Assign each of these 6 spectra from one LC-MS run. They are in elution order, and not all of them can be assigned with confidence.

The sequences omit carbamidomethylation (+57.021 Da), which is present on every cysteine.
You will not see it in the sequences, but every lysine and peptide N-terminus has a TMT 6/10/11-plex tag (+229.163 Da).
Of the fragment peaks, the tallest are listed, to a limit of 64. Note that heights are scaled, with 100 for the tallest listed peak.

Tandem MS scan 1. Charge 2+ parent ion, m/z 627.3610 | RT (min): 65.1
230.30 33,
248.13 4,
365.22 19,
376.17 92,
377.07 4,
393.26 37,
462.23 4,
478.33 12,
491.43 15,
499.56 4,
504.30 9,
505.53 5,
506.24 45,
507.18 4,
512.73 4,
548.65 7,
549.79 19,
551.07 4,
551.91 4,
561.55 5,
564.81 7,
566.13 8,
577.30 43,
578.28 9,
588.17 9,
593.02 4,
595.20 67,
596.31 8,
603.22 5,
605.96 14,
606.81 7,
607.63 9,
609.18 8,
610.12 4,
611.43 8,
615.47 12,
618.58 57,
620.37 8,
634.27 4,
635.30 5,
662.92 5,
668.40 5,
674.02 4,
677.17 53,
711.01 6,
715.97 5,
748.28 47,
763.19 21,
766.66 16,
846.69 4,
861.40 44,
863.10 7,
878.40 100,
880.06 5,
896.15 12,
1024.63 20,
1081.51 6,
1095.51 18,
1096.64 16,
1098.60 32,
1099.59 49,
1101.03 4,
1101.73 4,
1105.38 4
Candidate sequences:
#1 YLAGEN[Deamidated]K | 99%
Mods: deamidation on N6; Chemical formula: C51[13C]8H94N10[15N]2O17
Annotated peaks: 376.17 (y1), 491.43 (y2), 620.37 (y3), 677.17 (y4), 748.28 (y5), 861.40 (y6), 393.26 (b1), 506.24 (b2), 577.30 (b3), 634.27 (b4), 878.40 (b6), 603.22 (y3-17), 365.22 (a1), 478.33 (a2), 618.58 (precursor-18(2+)), 377.07 (y1 M+1), 507.18 (b2 M+1), 578.28 (b3 M+1)

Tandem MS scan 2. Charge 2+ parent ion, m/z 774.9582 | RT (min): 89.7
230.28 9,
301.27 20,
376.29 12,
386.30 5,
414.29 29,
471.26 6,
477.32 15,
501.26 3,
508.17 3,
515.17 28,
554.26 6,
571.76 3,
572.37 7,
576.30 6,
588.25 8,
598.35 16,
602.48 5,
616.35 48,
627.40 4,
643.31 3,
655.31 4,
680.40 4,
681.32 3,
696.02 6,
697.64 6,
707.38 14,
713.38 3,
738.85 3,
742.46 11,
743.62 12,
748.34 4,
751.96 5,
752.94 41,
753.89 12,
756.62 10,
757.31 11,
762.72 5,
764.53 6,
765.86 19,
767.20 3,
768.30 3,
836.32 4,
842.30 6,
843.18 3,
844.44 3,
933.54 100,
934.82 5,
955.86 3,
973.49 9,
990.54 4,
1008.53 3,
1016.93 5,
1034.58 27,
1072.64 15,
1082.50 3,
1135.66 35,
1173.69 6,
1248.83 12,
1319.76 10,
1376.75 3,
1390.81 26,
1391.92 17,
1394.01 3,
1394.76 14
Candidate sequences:
#1 ALTTPQ[Deamidated]MVTK | 99%
Mods: deamidation on Q6; Chemical formula: C63[13C]8H123N13[15N]2O20S
Annotated peaks: 376.29 (y1), 477.32 (y2), 576.30 (y3), 707.38 (y4), 933.54 (y6), 1034.58 (y7), 1135.66 (y8), 1248.83 (y9), 301.27 (b1), 414.29 (b2), 515.17 (b3), 616.35 (b4), 713.38 (b5), 973.49 (b7), 1072.64 (b8), 1173.69 (b9), 598.35 (b4-18), 386.30 (a2), 765.86 (precursor-18(2+))

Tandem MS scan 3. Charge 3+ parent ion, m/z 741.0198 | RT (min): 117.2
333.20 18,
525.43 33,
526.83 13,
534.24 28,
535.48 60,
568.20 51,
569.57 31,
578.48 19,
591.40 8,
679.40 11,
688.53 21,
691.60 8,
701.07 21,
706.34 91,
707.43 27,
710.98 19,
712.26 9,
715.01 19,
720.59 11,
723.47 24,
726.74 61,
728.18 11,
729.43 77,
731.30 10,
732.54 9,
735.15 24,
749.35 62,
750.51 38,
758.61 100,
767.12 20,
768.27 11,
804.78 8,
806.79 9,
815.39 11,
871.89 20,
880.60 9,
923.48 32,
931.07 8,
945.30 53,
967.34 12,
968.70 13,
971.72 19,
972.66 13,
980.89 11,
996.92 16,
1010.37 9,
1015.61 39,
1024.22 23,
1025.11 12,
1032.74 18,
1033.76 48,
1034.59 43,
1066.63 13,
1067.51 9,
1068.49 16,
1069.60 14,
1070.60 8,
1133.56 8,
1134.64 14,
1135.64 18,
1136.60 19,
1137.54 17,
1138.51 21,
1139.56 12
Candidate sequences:
#1 FTLDCTVPATDGVMEASR + a sodium ion in place of a proton (+21.982 Da) (site open) | 40%
Annotated peaks: 333.20 (y3), 749.35 (y7), 578.48 (y11(2+)), 758.61 (y14(2+)), 591.40 (b3), 706.34 (b4), 967.34 (b6), 1066.63 (b7), 880.60 (b14(2+)), 945.30 (b15(2+)), 1024.22 (b17(2+)), 731.30 (y7-18), 735.15 (precursor-18(3+)), 707.43 (b4 M+1), 750.51 (y7 M+1), 1067.51 (b7 M+1)

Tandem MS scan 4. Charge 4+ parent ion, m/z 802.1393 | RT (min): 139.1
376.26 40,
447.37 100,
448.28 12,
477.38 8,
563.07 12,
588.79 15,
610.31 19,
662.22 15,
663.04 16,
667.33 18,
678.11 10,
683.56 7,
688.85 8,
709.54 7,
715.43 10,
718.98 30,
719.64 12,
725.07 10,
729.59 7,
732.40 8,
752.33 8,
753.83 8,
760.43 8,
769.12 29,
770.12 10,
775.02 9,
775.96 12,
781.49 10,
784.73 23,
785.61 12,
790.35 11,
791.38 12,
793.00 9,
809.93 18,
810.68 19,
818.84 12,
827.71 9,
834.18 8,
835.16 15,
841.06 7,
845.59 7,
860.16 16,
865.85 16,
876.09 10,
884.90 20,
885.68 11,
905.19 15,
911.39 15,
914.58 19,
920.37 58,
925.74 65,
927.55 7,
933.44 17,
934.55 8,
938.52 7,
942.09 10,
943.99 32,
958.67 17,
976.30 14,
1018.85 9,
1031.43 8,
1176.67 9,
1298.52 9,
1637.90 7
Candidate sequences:
#1 DQIESMGGEFLTVNVTEDGN[Deamidated]GGGGYAK via the M+1 peak | 85%
#2 DQIESMGGEFLTVN[Deamidated]VTEDGNGGGGYAK via the M+1 peak | 5%
Mods: deamidation on N20; Chemical formula: C131[13C]8H216N32[15N]2O50S
Annotated peaks (top candidate): 376.26 (y1), 447.37 (y2), 610.31 (y3), 667.33 (y4), 781.49 (y6), 477.38 (y8(2+)), 784.73 (y14(2+)), 834.18 (y15(2+)), 884.90 (y16(2+)), 715.43 (b4), 933.44 (b6), 1176.67 (b9), 818.84 (b13(2+)), 925.74 (b15(2+)), 976.30 (b16(2+)), 1298.52 (b24(2+)), 775.96 (y14-18(2+)), 809.93 (b13-18(2+)), 1031.43 (b17-18(2+)), 718.98 (b11(2+) or y13-18(2+)), 876.09 (b14(2+) or y16-18(2+)), 448.28 (y2 M+1), 934.55 (b6 M+1)

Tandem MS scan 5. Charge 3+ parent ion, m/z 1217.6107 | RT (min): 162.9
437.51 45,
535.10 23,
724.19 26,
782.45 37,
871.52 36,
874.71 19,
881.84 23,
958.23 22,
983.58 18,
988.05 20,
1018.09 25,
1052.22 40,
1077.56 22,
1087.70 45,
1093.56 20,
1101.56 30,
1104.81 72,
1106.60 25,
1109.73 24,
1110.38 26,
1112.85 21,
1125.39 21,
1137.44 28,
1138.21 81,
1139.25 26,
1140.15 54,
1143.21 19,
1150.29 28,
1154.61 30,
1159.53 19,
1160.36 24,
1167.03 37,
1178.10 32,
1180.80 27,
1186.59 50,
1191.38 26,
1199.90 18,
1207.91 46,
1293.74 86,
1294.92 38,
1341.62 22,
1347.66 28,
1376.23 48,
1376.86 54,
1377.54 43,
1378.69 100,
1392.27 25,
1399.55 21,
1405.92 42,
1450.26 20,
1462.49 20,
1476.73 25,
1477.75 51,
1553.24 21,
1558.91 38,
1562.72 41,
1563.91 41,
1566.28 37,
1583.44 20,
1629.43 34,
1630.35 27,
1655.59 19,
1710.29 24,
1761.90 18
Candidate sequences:
#1 LLLDSCM[Oxidation]TILAGPESLQWPVQSETEAAASMR via the M+1 peak | 60%
Annotated peaks: 535.10 (y5), 1052.22 (y10), 1376.86 (y13), 1562.72 (y14), 1087.70 (y20(2+)), 1405.92 (b10), 1476.73 (b11), 1137.44 (b18(2+)), 1186.59 (b19(2+)), 1629.43 (b28(2+)), 1563.91 (y14 M+1)

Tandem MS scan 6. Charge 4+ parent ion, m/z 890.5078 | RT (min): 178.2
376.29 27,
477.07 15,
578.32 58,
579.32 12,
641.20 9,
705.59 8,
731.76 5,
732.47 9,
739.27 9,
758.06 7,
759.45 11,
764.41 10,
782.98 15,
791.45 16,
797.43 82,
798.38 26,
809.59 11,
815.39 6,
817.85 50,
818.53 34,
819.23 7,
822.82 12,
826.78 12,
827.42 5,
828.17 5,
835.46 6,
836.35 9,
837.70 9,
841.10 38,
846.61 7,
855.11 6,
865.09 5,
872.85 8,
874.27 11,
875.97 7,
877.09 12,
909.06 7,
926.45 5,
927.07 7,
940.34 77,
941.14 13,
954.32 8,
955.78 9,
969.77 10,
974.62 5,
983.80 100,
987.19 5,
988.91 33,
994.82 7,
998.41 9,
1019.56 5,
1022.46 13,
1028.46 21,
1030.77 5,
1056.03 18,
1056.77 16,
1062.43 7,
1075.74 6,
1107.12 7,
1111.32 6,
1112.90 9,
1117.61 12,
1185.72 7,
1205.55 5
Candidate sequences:
#1 AGSPVPVLTGSLTATALLSPSAEW[Trp->Kynurenin]AIASVTTK | 35%
Annotated peaks: 376.29 (y1), 477.07 (y2), 578.32 (y3), 764.41 (y5), 835.46 (y6), 1019.56 (y8), 797.43 (y13(2+)), 841.10 (y14(2+)), 954.32 (y16(2+)), 641.20 (b5), 826.78 (b16(2+)), 940.34 (b18(2+)), 983.80 (b19(2+)), 1111.32 (b22(2+)), 817.85 (b16-18(2+)), 974.62 (b19-18(2+)), 579.32 (y3 M+1)

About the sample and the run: The sample was prepared from Paratrimastix pyriformis. Sample details: material: cells; tmt channels: differential centrifugation subcellular fractions (LOPIT). Protease used: trypsin. Spectra were acquired by CID fragmentation; the instrument was Orbitrap Fusion. MS2 resolution: low (0.5 m/z tolerance).